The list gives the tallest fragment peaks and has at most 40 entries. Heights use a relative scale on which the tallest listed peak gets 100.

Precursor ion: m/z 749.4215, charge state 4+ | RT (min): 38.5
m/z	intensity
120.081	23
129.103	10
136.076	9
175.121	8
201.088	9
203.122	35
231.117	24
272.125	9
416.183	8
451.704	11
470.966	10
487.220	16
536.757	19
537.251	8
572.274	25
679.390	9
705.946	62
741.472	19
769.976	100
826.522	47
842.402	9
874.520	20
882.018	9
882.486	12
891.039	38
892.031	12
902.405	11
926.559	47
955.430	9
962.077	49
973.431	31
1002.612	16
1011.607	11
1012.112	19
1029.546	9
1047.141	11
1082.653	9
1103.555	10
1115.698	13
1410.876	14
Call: MVTSPDEAAAVAAEIGAPVVIKSQVLSGKR - 0.90
Intensity explained: 77%; Cleavages seen: 15 of 29; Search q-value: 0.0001; From protein: Succinate--CoA ligase [ADP-forming] subunit beta (sucC, A0A1M6BK30); Residues the ladder does not order: M1-V2, T3-A8, P18-V20, S23-K29
Explained peaks: 175.121 y1 | 874.520 y8 | 1002.612 y9 | 1115.698 y10 | 1410.876 y13 | 705.946 y13++ | 470.966 y13+++ | 741.472 y14++ | 769.976 y15++ | 826.522 y16++ | 891.039 y17++ | 926.559 y18++ | 962.077 y19++ | 1011.607 y20++ | 1047.141 y21++ | 1082.653 y22++ | 231.117 b2 | 902.405 b9 | 973.431 b10 | 882.018 y17-H2O++ | 955.430 b10-H2O | 203.122 a2 | 201.088 internal EA | 272.125 internal EAA | 1012.112 y20++ 13C

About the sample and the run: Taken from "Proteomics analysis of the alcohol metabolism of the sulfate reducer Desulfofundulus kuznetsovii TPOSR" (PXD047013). The analysed material came from Desulfofundulus sp. TPOSR. Conditions of this sample: strain: TPOSR (DSM 110707); genome: GCF_011393055.1; material: cells; treatment: lactate (20 mM) as electron donor; time: mid-exponential phase. Digestion: trypsin. Instrument = Orbitrap Exploris 480; fragmentation = HCD.